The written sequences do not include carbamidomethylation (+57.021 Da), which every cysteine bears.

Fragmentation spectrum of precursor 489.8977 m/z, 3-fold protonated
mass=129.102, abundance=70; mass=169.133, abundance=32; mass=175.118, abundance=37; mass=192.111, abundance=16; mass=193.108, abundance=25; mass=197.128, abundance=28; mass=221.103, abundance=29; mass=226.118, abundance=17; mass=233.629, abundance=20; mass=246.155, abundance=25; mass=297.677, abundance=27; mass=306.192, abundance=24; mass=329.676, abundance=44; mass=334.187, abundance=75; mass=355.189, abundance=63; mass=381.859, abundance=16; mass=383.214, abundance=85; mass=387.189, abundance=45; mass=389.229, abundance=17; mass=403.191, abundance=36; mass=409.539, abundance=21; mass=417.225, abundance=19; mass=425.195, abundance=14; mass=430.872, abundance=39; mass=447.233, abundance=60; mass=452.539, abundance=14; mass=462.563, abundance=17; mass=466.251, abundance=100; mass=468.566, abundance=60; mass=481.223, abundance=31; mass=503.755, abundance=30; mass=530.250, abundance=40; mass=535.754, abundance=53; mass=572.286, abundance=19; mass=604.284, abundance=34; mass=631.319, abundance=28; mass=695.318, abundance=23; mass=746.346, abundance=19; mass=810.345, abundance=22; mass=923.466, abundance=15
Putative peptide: (+42.01)-LGHMVDDKM(+15.99)HAR (prob. 55%)
Observed mass: 1466.671 Da
Annotation:
m/z 466.251: y4-CH4SO
m/z 383.214: y3
m/z 355.189: y6-CH4SO^2
m/z 468.566: prec-CH4SO^3
m/z 387.189: y6^2
m/z 329.676: y5^2
m/z 530.250: y4
m/z 175.118: y1
m/z 481.223: b4
m/z 297.677: y5-CH4SO^2
m/z 246.155: y2
m/z 695.318: b6
m/z 810.345: b7
m/z 192.111: y3^2
m/z 923.466: y8-CH4SO
m/z 425.195: int GHMV

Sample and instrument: The sample material stems from Flavobacterium johnsoniae UW101. Enzymatic digestion was performed using trypsin. The mass spectrometer was Orbitrap Fusion Lumos.